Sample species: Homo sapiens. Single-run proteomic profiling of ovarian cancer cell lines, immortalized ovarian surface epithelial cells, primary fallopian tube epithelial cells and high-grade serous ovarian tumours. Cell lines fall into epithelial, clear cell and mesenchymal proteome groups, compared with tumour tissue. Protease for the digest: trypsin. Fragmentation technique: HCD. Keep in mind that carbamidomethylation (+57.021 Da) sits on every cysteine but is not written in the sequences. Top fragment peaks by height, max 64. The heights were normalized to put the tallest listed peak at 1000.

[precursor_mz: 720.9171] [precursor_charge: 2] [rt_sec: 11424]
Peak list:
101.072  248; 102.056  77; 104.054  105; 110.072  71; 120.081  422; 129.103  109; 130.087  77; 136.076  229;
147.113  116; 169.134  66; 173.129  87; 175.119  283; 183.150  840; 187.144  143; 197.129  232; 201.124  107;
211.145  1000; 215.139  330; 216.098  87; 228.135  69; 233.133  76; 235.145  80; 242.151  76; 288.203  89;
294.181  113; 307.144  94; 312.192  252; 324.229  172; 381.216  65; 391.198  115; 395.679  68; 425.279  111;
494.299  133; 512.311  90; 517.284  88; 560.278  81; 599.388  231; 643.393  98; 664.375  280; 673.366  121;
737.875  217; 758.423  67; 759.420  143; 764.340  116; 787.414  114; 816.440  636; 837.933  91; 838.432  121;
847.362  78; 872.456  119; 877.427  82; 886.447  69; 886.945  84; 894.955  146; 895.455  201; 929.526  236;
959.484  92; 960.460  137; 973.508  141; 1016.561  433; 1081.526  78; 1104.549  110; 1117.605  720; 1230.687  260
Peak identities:
y1 175.119
y2 288.203
y5 599.388
y6 759.420
y7 816.440
y8 929.526
y9 1016.561
y10 1117.605
y11 1230.687
y12^2 664.375
b2 211.145
b3 324.229
b4 425.279
b5 512.311
b5-H2O 494.299
a2 183.150
internal-SL-CO 173.129
internal-IT-CO 187.144
internal-IT-H2O 197.129
internal-SL 201.124
internal-IT 215.139
internal-PIT-H2O 294.181
internal-PIT 312.192
Matches: {"LPITSLGCPLTLR": 0.99}
Molecular formula: C64H113N17O18S
Calculated monoisotopic mass: 1439.8170 Da
Precursor mass error: +1.8 ppm
Residues whose order the peaks leave open: P9-T11